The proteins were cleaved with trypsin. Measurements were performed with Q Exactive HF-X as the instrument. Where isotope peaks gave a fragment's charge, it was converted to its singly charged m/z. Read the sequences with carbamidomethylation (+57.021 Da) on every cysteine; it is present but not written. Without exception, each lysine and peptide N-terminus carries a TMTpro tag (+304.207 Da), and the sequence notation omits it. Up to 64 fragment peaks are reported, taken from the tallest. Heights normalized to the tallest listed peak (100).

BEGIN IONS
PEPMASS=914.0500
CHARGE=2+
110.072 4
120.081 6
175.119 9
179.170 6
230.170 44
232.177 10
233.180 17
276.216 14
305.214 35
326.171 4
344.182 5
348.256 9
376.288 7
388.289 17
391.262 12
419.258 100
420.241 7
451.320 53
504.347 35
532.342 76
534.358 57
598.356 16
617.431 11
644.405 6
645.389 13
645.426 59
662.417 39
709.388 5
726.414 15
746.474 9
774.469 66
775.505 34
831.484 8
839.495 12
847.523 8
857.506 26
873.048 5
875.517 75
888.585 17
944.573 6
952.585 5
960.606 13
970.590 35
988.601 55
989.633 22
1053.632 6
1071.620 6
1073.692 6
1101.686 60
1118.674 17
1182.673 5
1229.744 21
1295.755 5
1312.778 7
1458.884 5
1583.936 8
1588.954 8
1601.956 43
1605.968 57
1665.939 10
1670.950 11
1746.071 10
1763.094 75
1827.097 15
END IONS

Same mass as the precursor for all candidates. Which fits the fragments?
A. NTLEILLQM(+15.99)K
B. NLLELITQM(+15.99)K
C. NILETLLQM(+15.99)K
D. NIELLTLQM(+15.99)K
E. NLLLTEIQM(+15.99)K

Answer C: NILETLLQM(+15.99)K. b and y ions matched to peaks: 10 for A, 12 for B, 16 for C, 12 for D and 12 for E.

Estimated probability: 99%
Marked peaks:
451.32: y1
598.36: y2
726.41: y3
839.50: y4
952.59: y5
1053.63: y6
1182.67: y7
1295.76: y8
419.26: b1
532.34: b2
645.43: b3
774.47: b4
875.52: b5
988.60: b6
1101.69: b7
1229.74: b8
534.36: y2-CH4SO
662.42: y3-CH4SO
709.39: y3-NH3
775.51: y4-CH4SO
888.59: y5-CH4SO
989.63: y6-CH4SO
1118.67: y7-CH4SO
857.51: b5-H2O
970.59: b6-H2O
1312.78: b9-CH4SO
391.26: a1
504.35: a2
617.43: a3
746.47: a4
847.52: a5
960.61: a6
1073.69: a7
1827.10: prec
326.17: internal LET-H2O
344.18: internal LET
305.21: whole tag